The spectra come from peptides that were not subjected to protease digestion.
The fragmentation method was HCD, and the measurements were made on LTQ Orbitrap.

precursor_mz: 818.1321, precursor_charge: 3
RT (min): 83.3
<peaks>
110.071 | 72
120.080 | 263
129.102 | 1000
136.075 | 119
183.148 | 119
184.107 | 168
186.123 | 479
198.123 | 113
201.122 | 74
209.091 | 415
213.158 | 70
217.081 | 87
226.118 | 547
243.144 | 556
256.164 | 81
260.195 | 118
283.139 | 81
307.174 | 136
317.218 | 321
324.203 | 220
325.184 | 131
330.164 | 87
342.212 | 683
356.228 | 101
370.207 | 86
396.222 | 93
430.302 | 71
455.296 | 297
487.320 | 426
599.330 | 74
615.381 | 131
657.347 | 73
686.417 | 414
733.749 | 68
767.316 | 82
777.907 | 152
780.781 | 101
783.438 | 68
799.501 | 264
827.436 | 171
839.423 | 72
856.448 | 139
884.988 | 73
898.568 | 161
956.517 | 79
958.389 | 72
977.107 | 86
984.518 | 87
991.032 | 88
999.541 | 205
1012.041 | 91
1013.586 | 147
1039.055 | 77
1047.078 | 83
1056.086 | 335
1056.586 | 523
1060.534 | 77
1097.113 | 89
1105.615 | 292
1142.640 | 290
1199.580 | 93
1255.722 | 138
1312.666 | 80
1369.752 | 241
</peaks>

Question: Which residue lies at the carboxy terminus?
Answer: That is leucine or isoleucine (L/I).

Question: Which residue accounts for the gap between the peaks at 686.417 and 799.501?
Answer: Gap of 113.084 observed, consistent with residue mass 113.084 for leucine or isoleucine (L/I).

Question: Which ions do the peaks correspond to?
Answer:
342.212  b3
243.144  b2
226.118  b2-NH3
1056.586  y20++ M+1
186.123  int GK
487.320  y5
686.417  y7
1056.086  y20++
317.218  y3
455.296  b4
1105.615  y21++
1142.640  y11
799.501  y8
1369.752  y13
324.203  b3-H2O
999.541  y19++
827.436  b15++
898.568  y9
777.907  b14++
1013.586  y10
1255.722  y12
325.184  b3-NH3
615.381  y6
260.195  y2
356.228  int KNI
1012.041  b19++
991.032  y19-NH3++
217.081  int SE
330.164  int ISE
370.207  int IAQG
1047.078  y20-H2O++
201.122  int IS
599.330  b11++
430.302  y4
213.158  int VI

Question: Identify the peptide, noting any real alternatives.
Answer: NKVISELNGKNIEDVIAQGIGKL (firm, 99%)

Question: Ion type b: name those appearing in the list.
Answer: b2, b3, b4, b11, b14, b15 and b19.

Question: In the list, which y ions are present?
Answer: y2, y3, y4, y5, y6, y7, y8, y9, y10, y11, y12, y13, y19, y20 and y21.

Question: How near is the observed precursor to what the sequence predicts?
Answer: Theoretical m/z = 818.1305, thus error = +1.9 ppm.